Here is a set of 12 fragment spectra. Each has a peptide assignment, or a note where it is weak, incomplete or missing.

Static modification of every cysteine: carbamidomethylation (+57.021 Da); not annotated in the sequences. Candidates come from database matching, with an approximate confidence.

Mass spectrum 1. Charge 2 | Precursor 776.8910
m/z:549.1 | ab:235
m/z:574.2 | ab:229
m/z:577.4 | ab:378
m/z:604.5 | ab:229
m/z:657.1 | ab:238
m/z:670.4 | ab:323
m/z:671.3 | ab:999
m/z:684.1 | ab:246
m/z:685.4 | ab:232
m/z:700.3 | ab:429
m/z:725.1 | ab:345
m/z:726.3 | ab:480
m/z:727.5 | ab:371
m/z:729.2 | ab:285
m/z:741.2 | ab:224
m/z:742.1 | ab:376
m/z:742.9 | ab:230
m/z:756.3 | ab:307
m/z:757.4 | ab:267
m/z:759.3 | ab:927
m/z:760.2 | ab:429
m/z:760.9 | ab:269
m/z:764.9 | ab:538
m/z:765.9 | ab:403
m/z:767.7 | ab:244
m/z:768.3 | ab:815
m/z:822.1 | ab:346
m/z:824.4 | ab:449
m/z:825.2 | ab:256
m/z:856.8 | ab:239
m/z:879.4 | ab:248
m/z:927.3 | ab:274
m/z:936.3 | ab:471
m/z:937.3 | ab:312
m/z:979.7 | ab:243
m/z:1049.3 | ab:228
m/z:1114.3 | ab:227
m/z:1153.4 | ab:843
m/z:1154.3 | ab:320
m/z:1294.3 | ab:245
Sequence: not identified

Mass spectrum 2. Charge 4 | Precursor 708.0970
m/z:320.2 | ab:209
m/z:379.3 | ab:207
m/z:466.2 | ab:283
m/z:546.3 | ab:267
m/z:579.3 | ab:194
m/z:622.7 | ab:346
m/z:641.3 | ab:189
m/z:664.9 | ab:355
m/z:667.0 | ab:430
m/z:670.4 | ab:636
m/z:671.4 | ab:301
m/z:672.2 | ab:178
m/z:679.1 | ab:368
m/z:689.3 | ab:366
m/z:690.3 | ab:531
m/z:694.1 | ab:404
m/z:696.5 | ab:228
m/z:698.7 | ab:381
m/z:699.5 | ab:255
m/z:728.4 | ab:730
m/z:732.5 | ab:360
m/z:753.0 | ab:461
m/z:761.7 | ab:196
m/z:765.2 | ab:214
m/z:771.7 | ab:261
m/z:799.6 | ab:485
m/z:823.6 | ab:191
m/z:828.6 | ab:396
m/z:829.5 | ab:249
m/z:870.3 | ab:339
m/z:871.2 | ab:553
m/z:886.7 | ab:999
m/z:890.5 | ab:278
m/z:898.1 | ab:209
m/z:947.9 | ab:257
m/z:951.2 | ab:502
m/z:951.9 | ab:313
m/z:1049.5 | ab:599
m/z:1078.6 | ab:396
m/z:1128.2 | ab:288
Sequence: no confident match

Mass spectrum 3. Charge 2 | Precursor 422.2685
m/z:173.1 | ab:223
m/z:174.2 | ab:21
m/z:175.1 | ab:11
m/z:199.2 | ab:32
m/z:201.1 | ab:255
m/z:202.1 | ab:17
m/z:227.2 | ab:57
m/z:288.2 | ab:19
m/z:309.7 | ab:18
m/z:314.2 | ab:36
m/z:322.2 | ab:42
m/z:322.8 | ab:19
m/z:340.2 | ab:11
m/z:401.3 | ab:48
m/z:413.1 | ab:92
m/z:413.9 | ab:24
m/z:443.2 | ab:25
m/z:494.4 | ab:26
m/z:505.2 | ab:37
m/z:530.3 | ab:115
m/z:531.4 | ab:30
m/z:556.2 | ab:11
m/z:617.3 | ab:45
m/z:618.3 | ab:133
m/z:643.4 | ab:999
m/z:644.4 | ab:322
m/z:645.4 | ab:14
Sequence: TVLEILR
Assignment confidence: probable
Could also be: none
Labelled peaks:
| m/z | ion |
|---|---|
| 288.2 | y2 |
| 401.3 | y3 |
| 530.3 | y4 |
| 643.4 | y5 |
| 322.2 | y5^2+ |
| 201.1 | b2 |
| 314.2 | b3 |
| 443.2 | b4 |
| 173.1 | a2 |
| 413.1 | prec-H2O^2+ |
| 531.4 | y4 isotope |
| 644.4 | y5 isotope |

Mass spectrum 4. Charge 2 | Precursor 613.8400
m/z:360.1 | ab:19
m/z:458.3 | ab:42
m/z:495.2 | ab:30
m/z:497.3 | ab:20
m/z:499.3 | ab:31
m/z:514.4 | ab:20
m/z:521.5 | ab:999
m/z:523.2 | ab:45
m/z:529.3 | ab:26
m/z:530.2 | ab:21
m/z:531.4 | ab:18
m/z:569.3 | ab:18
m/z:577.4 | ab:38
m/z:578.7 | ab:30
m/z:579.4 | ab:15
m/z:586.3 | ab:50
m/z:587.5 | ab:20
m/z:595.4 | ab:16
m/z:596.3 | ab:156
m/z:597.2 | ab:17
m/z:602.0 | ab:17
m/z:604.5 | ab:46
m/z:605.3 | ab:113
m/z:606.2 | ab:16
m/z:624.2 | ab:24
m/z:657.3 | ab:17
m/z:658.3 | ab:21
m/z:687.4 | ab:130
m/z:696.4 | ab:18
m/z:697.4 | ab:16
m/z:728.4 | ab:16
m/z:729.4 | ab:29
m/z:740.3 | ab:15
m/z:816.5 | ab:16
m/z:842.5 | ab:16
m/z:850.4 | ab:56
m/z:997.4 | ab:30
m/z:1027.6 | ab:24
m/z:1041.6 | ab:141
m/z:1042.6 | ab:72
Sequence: GQPQGEVSIALK
Assignment confidence: outside chance
Could also be: none
Labelled peaks:
| m/z | ion |
|---|---|
| 1041.6 | y10 |
| 521.5 | y10^2+ |
| 514.4 | y5-NH3 |
| 1042.6 | y10 isotope |

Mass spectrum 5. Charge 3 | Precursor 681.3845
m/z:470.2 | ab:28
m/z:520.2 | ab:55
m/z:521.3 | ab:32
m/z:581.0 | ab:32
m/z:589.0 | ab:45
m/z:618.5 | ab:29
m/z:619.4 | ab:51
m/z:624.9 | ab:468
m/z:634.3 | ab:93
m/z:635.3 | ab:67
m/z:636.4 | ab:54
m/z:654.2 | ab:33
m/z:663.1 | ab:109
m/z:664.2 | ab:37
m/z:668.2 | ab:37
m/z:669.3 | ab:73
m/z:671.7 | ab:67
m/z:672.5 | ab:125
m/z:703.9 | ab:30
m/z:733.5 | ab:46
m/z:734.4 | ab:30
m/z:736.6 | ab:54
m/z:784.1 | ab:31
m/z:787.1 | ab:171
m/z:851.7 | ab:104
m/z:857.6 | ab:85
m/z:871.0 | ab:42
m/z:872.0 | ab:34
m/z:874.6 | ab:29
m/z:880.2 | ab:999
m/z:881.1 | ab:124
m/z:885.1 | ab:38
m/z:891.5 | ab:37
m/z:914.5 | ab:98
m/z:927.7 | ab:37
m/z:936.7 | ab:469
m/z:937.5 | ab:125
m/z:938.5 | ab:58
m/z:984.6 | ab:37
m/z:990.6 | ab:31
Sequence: GLIGETLSVVVIEVNKDEK
Assignment confidence: probable
Could also be: none
Labelled peaks:
| m/z | ion |
|---|---|
| 736.6 | y13^2+ |
| 787.1 | y14^2+ |
| 851.7 | y15^2+ |
| 880.2 | y16^2+ |
| 936.7 | y17^2+ |
| 624.9 | y17^3+ |
| 470.2 | b5 |

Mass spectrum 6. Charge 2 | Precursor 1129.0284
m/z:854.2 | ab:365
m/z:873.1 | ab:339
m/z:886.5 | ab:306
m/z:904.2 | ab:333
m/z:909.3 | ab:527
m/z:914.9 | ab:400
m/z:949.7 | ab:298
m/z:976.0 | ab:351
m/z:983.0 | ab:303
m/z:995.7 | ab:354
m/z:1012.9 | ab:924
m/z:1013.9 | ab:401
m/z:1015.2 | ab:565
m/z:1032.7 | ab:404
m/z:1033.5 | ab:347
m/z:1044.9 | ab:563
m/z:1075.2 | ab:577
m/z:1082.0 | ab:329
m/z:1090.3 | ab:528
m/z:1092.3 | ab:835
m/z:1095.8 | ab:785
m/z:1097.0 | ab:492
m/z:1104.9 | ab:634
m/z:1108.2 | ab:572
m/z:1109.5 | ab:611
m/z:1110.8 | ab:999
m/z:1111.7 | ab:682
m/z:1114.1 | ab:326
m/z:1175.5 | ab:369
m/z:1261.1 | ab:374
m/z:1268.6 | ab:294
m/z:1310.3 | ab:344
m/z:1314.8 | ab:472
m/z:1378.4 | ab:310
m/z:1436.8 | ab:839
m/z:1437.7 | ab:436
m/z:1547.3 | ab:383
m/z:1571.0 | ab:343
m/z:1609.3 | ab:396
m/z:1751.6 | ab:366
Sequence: no reliable match

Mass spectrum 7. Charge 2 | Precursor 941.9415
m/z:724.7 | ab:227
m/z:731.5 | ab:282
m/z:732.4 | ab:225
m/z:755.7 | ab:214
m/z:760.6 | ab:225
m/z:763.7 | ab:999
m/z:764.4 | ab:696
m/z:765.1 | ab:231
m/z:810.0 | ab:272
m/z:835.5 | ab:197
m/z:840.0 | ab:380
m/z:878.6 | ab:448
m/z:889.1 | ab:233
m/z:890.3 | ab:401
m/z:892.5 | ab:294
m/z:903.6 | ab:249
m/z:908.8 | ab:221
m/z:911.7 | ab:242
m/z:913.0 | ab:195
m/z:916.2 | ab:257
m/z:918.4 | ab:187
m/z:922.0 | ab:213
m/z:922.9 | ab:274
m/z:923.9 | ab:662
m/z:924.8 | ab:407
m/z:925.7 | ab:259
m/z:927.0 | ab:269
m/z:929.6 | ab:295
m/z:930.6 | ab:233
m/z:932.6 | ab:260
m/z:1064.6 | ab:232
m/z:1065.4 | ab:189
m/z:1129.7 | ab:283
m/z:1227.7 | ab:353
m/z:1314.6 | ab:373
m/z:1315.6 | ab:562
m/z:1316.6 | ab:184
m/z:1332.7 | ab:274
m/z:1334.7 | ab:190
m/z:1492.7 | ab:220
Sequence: VGGPEESYDAFTGSLPEK
Assignment confidence: probable
Could also be: none
Labelled peaks:
| m/z | ion |
|---|---|
| 731.5 | y7 |
| 878.6 | y8 |
| 1064.6 | y10 |
| 1227.7 | y11 |
| 1314.6 | y12 |
| 835.5 | y15^2+ |
| 892.5 | y17^2+ |
| 1492.7 | b15-H2O |
| 1065.4 | y10 isotope |

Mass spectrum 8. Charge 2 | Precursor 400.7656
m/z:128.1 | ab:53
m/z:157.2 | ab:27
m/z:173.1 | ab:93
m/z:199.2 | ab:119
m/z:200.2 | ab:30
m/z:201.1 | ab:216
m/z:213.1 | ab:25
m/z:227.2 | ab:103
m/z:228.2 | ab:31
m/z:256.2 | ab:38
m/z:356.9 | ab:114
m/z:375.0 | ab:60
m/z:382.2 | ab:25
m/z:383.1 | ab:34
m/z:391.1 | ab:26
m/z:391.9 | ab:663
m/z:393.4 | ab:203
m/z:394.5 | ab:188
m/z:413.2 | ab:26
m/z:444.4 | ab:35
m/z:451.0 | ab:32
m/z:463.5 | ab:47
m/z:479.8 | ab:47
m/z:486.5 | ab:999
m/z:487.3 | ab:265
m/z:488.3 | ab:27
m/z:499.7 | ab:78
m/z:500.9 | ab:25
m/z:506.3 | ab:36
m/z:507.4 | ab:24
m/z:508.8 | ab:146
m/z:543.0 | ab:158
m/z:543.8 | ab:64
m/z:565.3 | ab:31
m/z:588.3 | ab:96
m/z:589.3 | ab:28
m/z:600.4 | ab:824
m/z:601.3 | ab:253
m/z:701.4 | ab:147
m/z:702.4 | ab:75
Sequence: VTGVAILK
Assignment confidence: uncertain
Could also be: none
Labelled peaks:
| m/z | ion |
|---|---|
| 444.4 | y4 |
| 600.4 | y6 |
| 701.4 | y7 |
| 201.1 | b2 |
| 356.9 | b4 |
| 173.1 | a2 |
| 391.9 | prec-H2O^2+ |
| 601.3 | y6 isotope |
| 702.4 | y7 isotope |

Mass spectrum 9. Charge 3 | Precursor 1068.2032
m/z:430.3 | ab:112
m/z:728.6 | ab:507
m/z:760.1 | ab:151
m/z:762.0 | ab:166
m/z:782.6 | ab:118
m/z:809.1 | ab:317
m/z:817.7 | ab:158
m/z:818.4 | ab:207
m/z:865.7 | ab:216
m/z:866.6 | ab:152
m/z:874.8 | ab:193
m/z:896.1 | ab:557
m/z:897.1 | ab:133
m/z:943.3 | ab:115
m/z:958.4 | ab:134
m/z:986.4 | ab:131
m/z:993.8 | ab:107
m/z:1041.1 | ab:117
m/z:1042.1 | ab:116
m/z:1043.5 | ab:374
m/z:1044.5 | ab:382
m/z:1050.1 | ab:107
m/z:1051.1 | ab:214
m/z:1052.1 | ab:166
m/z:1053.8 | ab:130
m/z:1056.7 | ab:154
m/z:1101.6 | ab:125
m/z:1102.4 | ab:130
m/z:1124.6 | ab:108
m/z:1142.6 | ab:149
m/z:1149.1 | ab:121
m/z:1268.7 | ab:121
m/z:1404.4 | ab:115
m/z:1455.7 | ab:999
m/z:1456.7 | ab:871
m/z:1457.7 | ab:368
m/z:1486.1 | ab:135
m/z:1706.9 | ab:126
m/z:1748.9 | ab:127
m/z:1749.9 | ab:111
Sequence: VLDRYPDVIIADYTLPSAVNENAEFYSK
Assignment confidence: uncertain
Could also be: none
Labelled peaks:
| m/z | ion |
|---|---|
| 1101.6 | y9 |
| 1455.7 | y13 |
| 728.6 | y13^2+ |
| 430.3 | b7^2+ |
| 958.4 | b8 |
| 818.4 | b14^2+ |
| 874.8 | b15^2+ |
| 809.1 | b14-H2O^2+ |
| 865.7 | b15-H2O^2+ |
| 1456.7 | y13 isotope |

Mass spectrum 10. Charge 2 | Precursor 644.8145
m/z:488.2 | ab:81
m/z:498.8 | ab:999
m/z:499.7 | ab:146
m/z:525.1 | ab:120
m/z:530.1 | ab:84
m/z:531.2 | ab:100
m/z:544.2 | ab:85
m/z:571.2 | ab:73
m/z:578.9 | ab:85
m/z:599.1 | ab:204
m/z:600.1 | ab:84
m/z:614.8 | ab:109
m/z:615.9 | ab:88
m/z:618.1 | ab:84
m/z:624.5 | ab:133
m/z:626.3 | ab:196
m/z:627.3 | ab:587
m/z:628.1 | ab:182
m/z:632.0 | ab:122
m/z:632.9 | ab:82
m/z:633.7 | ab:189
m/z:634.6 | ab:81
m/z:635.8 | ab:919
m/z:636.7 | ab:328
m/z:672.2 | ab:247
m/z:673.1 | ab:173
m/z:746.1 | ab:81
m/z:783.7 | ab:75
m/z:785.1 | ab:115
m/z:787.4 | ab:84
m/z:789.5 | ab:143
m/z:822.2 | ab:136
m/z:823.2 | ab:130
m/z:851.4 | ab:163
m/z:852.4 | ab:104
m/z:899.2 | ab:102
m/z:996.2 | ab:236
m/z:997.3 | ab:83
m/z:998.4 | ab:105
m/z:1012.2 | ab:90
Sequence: EYPNLFNYTK
Assignment confidence: probable
Could also be: none
Labelled peaks:
| m/z | ion |
|---|---|
| 525.1 | y4 |
| 672.2 | y5 |
| 785.1 | y6 |
| 899.2 | y7 |
| 996.2 | y8 |
| 498.8 | y8^2+ |
| 571.2 | y9-H2O^2+ |
| 599.1 | b5-H2O |
| 746.1 | b6-H2O |
| 635.8 | prec-H2O^2+ |
| 997.3 | y8 isotope |

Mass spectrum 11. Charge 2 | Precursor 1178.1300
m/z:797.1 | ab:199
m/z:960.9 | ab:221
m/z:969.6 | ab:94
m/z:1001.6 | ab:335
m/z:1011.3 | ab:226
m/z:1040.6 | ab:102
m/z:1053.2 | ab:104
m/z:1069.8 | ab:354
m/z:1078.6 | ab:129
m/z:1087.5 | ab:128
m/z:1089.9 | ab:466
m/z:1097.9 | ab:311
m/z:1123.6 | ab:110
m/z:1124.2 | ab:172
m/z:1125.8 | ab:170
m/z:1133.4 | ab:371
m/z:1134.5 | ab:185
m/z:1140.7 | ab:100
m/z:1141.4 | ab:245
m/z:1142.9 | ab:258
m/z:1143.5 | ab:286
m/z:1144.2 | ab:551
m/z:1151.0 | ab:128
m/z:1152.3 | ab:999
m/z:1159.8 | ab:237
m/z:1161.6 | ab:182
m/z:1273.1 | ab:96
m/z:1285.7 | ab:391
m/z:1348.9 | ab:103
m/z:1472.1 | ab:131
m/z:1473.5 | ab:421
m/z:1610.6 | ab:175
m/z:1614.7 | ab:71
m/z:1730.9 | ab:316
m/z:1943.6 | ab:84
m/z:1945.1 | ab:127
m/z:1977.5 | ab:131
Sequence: no confident match

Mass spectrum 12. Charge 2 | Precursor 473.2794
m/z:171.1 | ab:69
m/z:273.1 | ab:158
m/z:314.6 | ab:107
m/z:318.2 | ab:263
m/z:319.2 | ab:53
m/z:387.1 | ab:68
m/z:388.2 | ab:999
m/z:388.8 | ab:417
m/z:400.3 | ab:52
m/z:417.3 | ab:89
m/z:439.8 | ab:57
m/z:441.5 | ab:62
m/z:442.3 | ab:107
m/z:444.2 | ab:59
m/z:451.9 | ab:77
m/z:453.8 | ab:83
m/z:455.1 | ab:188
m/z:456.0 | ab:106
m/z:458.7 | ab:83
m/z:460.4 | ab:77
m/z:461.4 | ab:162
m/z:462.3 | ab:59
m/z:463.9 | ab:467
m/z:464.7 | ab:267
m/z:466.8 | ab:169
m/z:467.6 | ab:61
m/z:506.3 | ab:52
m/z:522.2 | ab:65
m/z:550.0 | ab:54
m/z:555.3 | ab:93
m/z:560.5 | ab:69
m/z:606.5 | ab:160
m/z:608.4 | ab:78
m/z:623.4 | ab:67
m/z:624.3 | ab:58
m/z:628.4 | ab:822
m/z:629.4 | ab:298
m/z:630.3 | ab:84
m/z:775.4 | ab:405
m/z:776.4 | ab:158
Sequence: not identified

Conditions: The analysed material came from Ceratopteris richardii. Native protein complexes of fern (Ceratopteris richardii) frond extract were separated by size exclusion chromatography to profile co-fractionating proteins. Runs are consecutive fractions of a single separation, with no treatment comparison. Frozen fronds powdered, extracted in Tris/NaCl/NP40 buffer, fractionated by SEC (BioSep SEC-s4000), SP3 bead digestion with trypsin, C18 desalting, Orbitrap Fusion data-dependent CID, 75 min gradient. Digestion of the proteins employed trypsin. Analysis was carried out on Orbitrap Fusion. Fragment m/z values are accurate only to about 0.5.